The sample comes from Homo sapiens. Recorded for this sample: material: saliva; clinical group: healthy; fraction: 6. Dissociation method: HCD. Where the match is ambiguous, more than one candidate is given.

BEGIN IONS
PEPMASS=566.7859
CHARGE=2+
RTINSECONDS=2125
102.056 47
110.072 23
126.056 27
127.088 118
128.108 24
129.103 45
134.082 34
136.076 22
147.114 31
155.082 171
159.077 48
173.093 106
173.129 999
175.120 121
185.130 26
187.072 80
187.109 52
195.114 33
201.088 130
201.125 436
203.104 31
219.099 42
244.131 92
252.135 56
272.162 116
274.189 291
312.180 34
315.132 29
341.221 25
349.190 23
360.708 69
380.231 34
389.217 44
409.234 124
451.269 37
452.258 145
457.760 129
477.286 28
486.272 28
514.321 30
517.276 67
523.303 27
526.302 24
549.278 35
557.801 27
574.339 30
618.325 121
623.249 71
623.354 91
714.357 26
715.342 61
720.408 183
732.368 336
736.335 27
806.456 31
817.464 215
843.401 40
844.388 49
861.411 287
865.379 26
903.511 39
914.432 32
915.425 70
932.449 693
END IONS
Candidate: SLAENTQDVR
Confidence in the match: near certain, 99%
Close rivals: n/a
Elemental formula: C45H77N15O19 | Cleavages seen: 8 of 9 | Protein match: Sulfotransferase 2B1 (SULT2B1, O00204) | Location: 50-59 | Precursor neutral mass: 1131.557 Da | Stretches of unproven order: S1-L2
Peak identities: y1 at 175.120, y2 at 274.189, y3 at 389.217, y4 at 517.276, y5 at 618.325, y6 at 732.368, y7 at 861.411, y8 at 932.449, b2 at 201.125, b3 at 272.162, y6-H2O at 714.357, y6-NH3 at 715.342, y7-H2O at 843.401, y7-NH3 at 844.388, y8-H2O at 914.432, y8-NH3 at 915.425, a2 at 173.129, int AE-CO at 173.093, int LA at 185.130, int AE at 201.088, int AEN at 315.132, imm(E) at 102.056